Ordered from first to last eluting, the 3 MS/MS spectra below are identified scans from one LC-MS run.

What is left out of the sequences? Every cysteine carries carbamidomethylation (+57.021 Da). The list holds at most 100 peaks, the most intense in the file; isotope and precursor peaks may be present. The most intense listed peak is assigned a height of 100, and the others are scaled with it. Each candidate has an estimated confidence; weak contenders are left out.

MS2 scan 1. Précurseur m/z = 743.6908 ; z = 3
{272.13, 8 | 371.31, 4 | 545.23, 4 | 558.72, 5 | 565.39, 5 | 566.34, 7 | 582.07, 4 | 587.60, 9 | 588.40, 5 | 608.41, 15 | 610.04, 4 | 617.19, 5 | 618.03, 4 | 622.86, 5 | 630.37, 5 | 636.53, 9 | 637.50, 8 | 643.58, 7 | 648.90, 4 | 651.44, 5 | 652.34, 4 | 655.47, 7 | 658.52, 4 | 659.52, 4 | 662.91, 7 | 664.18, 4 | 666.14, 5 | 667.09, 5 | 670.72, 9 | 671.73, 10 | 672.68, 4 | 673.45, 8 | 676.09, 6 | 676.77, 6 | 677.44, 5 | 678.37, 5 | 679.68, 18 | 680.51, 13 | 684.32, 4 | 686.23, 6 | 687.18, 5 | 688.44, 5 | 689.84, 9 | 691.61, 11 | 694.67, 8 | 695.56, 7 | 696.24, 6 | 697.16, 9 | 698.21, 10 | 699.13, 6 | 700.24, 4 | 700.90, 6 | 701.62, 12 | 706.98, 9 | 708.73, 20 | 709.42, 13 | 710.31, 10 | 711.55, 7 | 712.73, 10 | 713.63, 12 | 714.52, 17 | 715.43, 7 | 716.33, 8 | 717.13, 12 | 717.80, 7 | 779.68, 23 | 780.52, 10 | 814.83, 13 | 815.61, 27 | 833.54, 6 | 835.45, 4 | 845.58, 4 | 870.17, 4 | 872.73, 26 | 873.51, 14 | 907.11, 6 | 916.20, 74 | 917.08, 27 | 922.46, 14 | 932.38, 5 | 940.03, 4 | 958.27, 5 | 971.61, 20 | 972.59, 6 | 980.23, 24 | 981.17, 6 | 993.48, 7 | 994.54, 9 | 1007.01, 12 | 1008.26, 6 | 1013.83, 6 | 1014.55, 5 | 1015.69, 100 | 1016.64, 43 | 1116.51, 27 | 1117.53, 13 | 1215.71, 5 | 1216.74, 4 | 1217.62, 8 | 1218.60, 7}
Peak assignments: 716.33 [y7] | 779.68 [y15++] | 814.83 [y16++] | 845.58 [y8] | 872.73 [y17++] | 916.20 [y18++] | 980.23 [y19++] | 1015.69 [y20++ or y10]
Peptide call: AQAQSDAPTQSEVAEGAPSKEK
Conf.: 99%
Theoretical neutral mass: 2228.0557 Da
Error: -2.3 ppm
Backbone bonds with an ion: 7 of 21
Protein: Ryanodine receptor (RyR, Q24498)
Order not fixed by the main ion series: A1-A3, P8-A14, G16-K22

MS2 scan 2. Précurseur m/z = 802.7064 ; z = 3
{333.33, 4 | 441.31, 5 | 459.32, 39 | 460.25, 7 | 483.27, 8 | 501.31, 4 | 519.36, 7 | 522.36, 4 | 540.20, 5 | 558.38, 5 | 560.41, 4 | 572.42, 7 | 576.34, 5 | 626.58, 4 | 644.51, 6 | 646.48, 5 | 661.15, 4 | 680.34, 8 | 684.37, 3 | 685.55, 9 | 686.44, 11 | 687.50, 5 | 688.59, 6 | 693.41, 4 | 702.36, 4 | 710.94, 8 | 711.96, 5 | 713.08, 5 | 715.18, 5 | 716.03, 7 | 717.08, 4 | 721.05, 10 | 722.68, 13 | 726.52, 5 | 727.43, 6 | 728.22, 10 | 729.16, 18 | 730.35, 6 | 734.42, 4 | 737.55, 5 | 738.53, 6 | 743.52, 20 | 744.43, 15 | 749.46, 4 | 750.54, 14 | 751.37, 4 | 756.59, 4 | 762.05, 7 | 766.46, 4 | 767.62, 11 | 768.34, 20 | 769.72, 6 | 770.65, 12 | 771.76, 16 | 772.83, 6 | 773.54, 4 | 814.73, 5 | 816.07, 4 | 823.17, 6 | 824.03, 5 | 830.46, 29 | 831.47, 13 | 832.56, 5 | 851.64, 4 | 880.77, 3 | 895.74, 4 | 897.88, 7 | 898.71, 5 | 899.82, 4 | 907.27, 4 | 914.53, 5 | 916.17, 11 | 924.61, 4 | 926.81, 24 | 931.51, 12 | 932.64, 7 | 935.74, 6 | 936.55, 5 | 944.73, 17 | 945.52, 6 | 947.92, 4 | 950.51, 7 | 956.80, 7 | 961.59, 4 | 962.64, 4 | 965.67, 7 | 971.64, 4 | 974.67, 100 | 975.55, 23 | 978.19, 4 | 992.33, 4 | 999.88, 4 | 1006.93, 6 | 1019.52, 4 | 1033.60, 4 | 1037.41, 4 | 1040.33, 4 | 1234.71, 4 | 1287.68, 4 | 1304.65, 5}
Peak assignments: 441.31 [y5-H2O] | 459.32 [y5] | 460.25 [y5 isotope] | 501.31 [b6-H2O] | 519.36 [b6] | 572.42 [y6] | 576.34 [b7] | 685.55 [y14++] | 686.44 [y7] | 687.50 [y7 isotope] | 729.16 [y15++] | 743.52 [y8] | 830.46 [y9] | 831.47 [y9 isotope] | 914.53 [y10-NH3] | 916.17 [y19++] | 931.51 [y10] | 932.64 [y10 isotope] | 944.73 [y20++] | 950.51 [b11] | 974.67 [b21++] | 1019.52 [b12-H2O] | 1037.41 [b12] | 1287.68 [b14]
Peptide call: TSTTGAGPGGYSYSSTTSGNLPGGTK
Conf.: 90%
Theoretical neutral mass: 2405.0983 Da
Error: -0.4 ppm
Backbone bonds with an ion: 11 of 25
Protein: Protein anoxia up-regulated (fau, C0HK95)
Order not fixed by the main ion series: T1-A6, P8-Y11, Y13-S14, S15-T16, P22-K26

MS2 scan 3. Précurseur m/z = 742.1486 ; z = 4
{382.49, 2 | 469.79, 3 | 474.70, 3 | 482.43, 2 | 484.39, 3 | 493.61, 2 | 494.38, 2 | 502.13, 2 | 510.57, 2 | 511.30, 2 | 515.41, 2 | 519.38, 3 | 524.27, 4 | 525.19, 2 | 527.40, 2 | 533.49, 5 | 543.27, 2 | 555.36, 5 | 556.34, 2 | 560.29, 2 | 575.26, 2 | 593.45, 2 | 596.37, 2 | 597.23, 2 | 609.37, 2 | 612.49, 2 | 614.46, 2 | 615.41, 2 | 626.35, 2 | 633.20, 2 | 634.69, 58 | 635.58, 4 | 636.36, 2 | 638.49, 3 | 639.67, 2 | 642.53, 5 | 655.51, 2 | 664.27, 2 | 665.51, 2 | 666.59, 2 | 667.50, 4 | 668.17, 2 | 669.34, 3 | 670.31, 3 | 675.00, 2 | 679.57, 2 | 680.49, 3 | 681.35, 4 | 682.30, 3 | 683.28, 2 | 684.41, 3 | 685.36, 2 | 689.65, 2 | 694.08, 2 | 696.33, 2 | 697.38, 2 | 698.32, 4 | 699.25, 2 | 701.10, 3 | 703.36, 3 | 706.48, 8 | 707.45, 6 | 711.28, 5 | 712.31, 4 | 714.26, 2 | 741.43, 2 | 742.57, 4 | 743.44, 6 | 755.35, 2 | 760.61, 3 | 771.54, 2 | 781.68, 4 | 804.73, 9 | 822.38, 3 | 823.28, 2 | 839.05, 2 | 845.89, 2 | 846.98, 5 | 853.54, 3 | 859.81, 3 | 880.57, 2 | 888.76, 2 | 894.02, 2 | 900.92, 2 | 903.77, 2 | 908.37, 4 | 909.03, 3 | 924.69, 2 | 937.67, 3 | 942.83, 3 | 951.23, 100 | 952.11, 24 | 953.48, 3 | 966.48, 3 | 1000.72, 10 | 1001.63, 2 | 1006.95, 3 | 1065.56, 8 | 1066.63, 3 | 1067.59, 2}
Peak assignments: 555.36 [b5] | 634.69 [y16+++] | 804.73 [y21+++] | 853.54 [b8] | 951.23 [y16++] | 966.48 [b9] | 1000.72 [y17++] | 1065.56 [b10] | 1066.63 [b10 isotope]
Peptide call: DKPLTPNSLVPLEYEPEDKLLAELNK
Conf.: 90%
Theoretical neutral mass: 2964.5696 Da
Error: -1.4 ppm
Backbone bonds with an ion: 4 of 25
Order not fixed by the main ion series: D1-T5, P6-S8, P11-K26

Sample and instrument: The sample was taken from Drosophila melanogaster. The study identifies in vivo interaction partners of the toxic C9orf72 arginine-rich dipeptide repeat proteins (polyGR, polyPR) in adult Drosophila neurons. Tagged dipeptide proteins were expressed in adult neurons and purified by tandem affinity purification for LC-MS/MS, with polyGA as negative control and three independent replicates. Sample details: material: brain (adult neurons); genotype: elavGS-driven polyPR (90-100 repeats) with GSTAP tag; treatment: bait: polyPR; extract: tandem affinity purification (GSTAP). Peptides were produced with trypsin as the protease. Mass spectrometer LTQ Orbitrap Velos, fragmentation CID. Fragments were measured at unit resolution, so match them within 0.5 m/z.